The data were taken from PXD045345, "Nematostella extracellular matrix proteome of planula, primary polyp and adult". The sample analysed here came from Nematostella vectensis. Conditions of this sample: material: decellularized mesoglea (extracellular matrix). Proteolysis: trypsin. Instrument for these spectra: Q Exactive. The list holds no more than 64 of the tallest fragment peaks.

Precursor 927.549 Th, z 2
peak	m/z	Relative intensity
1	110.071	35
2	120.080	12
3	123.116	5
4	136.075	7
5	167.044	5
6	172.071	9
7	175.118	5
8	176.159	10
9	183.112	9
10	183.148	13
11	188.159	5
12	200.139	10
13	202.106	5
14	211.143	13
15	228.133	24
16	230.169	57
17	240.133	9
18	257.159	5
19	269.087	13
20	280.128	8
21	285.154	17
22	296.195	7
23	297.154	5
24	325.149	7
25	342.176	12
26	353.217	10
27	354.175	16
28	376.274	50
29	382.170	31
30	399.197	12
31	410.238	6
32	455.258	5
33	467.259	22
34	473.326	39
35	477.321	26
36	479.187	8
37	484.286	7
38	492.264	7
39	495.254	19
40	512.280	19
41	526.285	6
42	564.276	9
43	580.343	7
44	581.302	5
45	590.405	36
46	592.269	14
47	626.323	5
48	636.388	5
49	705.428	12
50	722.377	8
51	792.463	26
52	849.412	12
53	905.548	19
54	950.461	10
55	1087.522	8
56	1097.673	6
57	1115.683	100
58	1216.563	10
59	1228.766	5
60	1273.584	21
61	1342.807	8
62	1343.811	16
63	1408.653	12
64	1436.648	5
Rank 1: GGIGNINIPILSDLTK[TMT6plex] (prob. 0.99)
Explained intensity: 59%
Bond coverage: 12 of 15
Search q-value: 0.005
Protein match: thioredoxin-dependent peroxiredoxin (NEMVEDRAFT_v1g198315, A7RK73)
Protein positions: 93-108
Precursor neutral mass: 1853.083 Da
Matched peaks:
- internal GN, 172.071
- internal IP-CO, 183.148
- a3, 200.139
- internal IP, 211.143
- b3, 228.133
- tag ion, 230.169
- a4, 257.159
- b4, 285.154
- internal NIN, 342.176
- y1, 376.274
- b5-NH3, 382.170
- b5, 399.197
- internal NINI, 455.258
- y2, 477.321
- a6, 484.286
- b6-NH3, 495.254
- b6, 512.280
- internal PILSD, 526.285
- y3, 590.405
- b7, 626.323
- y4, 705.428
- b8-NH3, 722.377
- y5, 792.463
- y6, 905.548
- y8-H2O, 1097.673
- y8, 1115.683
- y9, 1228.766
- y10, 1342.807